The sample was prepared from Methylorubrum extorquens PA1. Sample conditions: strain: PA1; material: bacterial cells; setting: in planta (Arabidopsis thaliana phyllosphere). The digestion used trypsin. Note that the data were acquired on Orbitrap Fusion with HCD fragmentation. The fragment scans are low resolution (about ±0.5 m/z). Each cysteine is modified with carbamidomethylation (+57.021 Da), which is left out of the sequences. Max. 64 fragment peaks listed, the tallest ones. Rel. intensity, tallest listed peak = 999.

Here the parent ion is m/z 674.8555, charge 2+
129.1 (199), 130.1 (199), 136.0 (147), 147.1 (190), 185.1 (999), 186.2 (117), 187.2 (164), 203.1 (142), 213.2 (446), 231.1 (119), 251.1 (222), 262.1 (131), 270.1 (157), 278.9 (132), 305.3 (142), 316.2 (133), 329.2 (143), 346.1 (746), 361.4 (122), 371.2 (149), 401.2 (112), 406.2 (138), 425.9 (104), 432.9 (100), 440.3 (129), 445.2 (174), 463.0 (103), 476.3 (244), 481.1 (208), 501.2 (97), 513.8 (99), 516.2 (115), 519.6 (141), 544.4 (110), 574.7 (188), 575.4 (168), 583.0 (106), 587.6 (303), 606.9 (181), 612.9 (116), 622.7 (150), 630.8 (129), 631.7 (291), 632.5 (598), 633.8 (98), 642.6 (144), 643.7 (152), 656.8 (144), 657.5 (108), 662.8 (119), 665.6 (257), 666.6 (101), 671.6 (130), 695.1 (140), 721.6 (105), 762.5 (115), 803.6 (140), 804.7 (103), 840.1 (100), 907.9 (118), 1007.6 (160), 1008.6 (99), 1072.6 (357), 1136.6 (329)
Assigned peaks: y1+ +K = 147.1 | y3+ +TI = 361.4 | y4+ +D = 476.3 | y5+ +V = 575.4 | y7+ +EV = 803.6 | y9+ +GM(ox) = 1007.6 | y10+ +E = 1136.6 | b2+ +VI = 213.2 | y1-H2O+ = 129.1 | a2+ = 185.1 | y9+ isotope = 1008.6
Interpretation: VIEGM(ox)EVVDTIK - firm, 99%
Modifications: oxidation on M5
Monoisotopic mass: 1347.6956 Da
Backbone bonds with an ion: 7 of 11
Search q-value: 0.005
Protein's organism: Methylorubrum extorquens
Measured neutral mass: 1347.696 Da